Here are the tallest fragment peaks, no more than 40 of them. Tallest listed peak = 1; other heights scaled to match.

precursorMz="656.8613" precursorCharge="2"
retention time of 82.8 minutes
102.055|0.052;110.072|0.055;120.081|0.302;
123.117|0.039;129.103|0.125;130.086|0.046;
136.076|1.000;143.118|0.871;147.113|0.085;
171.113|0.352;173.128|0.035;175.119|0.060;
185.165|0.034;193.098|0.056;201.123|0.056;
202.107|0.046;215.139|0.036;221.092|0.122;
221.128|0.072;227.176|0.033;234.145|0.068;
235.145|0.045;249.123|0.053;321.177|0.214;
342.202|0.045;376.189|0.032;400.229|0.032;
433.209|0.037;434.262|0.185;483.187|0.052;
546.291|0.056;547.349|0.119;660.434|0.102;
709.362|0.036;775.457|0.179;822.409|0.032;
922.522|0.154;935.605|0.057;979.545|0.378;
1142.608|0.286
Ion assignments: 120.081: immonium F, 129.103: y(1)-H2O+, 130.086: y(1)-NH3+, 136.076: immonium Y, 143.118: a(2)+, 147.113: y(1)+, 171.113: b(2)+, 173.128: int(LS-CO), 193.098: int(YG-CO), 201.123: int(LS), 221.092: int(YG), 227.176: int(LL), 234.145: y(2)+, 321.177: y(3)+, 342.202: int(DLL), 376.189: int(FDL), 433.209: int(GFDL), 434.262: y(4)+, 483.187: int(YGFD), 547.349: y(5)+, 660.434: y(6)+, 775.457: y(7)+, 922.522: y(8)+, 979.545: y(9)+, 1142.608: y(10)+
First choice: AVYGFDLLLSSK, probability 99%
Formula: C62H97N13O18 | Intensity explained: 87% | From protein: Photosystem I P700 chlorophyll a apoprotein A2 (psaB, D1J7A4) | Protein positions: 470-481 | Taxon: Ectocarpus siliculosus | Neutral mass: 1311.708 Da

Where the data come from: Sample: Ectocarpus siliculosus. Experimental condition: strain: Ec32; material: histones from isolated nuclei; extract: acid-extracted histones, SDS-PAGE gel band, protease digest. The enzyme used for digestion was trypsin. Acquired on Q Exactive HF-X with HCD.